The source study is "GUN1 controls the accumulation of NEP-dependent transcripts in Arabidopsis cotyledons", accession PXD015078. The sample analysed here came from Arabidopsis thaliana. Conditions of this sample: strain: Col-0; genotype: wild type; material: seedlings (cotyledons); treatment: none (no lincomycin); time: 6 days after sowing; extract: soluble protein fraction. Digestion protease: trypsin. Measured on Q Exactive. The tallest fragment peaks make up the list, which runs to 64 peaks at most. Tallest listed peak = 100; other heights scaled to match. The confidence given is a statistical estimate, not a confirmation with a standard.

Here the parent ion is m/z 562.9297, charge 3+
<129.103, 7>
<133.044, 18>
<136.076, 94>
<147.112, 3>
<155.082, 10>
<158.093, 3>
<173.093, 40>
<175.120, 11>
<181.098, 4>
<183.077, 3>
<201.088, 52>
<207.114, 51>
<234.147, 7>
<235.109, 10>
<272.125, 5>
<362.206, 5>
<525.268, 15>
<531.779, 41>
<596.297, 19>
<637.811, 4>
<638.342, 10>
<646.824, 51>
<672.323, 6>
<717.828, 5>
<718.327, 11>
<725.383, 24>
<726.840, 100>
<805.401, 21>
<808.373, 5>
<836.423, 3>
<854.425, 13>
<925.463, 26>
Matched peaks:
- 175.120: y1 +R
- 805.401: y7
- 531.779: y9^2 +TR
- 596.297: y10^2 +E
- 646.824: y11^2 +T
- 726.840: y12^2 +C(cam)
- 808.373: y13^2 +Y
- 235.109: b2 +AY
- 158.093: y1-NH3
- 717.828: y12-H2O^2
- 718.327: y12-NH3^2
- 207.114: a2
- 133.044: Imm-C(cam)
- 136.076: Imm-Y
Leading candidate: AYC(cam)TETRPFNQGSR (very high, 99%)
PTMs: carbamidomethylation on C3; Chemical formula: C70H107N23O24S; Precursor mass error: +5.5 ppm; Matched intensity: 65%